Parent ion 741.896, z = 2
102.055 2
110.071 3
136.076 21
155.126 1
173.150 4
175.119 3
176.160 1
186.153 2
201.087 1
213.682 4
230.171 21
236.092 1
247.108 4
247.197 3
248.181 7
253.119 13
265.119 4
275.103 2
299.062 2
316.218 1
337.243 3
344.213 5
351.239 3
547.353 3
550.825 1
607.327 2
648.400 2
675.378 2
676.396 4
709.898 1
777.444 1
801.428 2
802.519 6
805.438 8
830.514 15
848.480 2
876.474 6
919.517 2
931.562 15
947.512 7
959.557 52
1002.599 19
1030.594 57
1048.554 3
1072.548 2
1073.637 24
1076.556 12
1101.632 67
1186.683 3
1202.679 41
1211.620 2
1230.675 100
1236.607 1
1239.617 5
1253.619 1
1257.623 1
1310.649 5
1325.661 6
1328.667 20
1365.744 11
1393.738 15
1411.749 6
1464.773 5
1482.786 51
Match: [+229.1629]-NK[+229.1629]EEAAEYA (confidence 99%)
Modified residues: a TMT 6/10/11-plex tag on the N-terminus and a TMT 6/10/11-plex tag on K2; Molecular formula: C59[13C]8H105N13[15N]2O22; Calculated monoisotopic mass: 1481.7768 Da; Matched intensity: 77%; Bonds covered: 7 of 8; Protein: Small ribosomal subunit protein eS6 (RPS6, P62753); Position in protein: 202-210; Taxon: Homo sapiens; Precursor neutral mass: 1481.777 Da; Cleavage: one end was not made by the enzyme
Fragment ions: 102.055 [imm(E)] | 136.076 [imm(Y)] | 201.087 [internal EA] | 230.171 [tag ion] | 253.119 [y2] | 316.218 [a1] | 344.213 [b1] | 607.327 [b7-NH3++] | 802.519 [a3] | 830.514 [b3] | 931.562 [a4] | 959.557 [b4] | 1002.599 [a5] | 1030.594 [b5] | 1073.637 [a6] | 1101.632 [b6] | 1202.679 [a7] | 1230.675 [b7] | 1365.744 [a8] | 1393.738 [b8] | 1482.786 [prec]

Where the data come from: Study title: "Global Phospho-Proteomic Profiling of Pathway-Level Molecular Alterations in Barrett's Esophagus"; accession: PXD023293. organism=Homo sapiens. Conditions of this sample: material: esophageal biopsy; multiplexed: Barrett's esophagus, paired adjacent normal and non-Barrett's control biopsies. Proteins were cut into peptides with trypsin. What were the spectra measured on? Q Exactive HF-X. Where isotope peaks gave a fragment's charge, it was converted to its singly charged m/z.